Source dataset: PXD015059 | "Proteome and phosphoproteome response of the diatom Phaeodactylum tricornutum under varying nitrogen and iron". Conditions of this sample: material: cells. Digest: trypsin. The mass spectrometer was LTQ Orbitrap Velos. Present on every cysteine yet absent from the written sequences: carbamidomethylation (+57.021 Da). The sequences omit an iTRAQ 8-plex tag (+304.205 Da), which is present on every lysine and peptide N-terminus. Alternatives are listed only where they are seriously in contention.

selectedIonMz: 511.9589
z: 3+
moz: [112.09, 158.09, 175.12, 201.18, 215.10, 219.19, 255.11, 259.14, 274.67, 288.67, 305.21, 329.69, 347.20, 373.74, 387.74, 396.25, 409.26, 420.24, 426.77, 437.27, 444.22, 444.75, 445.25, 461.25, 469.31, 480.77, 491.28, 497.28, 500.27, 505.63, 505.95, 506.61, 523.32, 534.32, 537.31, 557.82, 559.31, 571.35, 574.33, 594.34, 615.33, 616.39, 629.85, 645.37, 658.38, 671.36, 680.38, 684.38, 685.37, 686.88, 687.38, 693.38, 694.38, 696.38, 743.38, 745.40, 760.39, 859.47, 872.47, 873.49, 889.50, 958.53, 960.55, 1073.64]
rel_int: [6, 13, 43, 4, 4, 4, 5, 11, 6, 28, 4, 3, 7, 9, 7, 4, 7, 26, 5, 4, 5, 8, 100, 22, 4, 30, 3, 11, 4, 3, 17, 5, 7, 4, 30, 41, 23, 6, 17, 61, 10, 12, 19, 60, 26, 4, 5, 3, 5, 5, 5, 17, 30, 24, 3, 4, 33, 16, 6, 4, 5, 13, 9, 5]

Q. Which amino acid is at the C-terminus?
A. Arginine [R].

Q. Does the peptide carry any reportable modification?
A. No, there is none to report.

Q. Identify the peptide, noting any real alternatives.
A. DRVVDALNATR
Chance of being right: 99%

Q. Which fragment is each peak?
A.
m/z 112.09: immonium R-17
m/z 158.09: y1-17
m/z 175.12: y1
m/z 215.10: internal VD
m/z 259.14: y2-17
m/z 288.67: b2^2
m/z 305.21: whole tag
m/z 329.69: b3-17^2
m/z 347.20: y3
m/z 387.74: b4^2
m/z 420.24: b1
m/z 444.22: y4-17
m/z 445.25: b5^2
m/z 461.25: y4
m/z 480.77: b6^2
m/z 505.95: p-18^3
m/z 537.31: b7^2
m/z 557.82: y10^2
m/z 559.31: b2-17
m/z 574.33: y5
m/z 594.34: b8^2
m/z 629.85: b9^2
m/z 645.37: y6
m/z 658.38: b3-17
m/z 680.38: b10^2
m/z 760.39: y7
m/z 859.47: y8
m/z 872.47: b5-17
m/z 889.50: b5
m/z 958.53: y9
m/z 960.55: b6
m/z 1073.64: b7

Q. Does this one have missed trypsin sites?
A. 1, namely after R2.

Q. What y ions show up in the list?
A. y1, y3, y4, y5, y6, y7, y8, y9 and y10.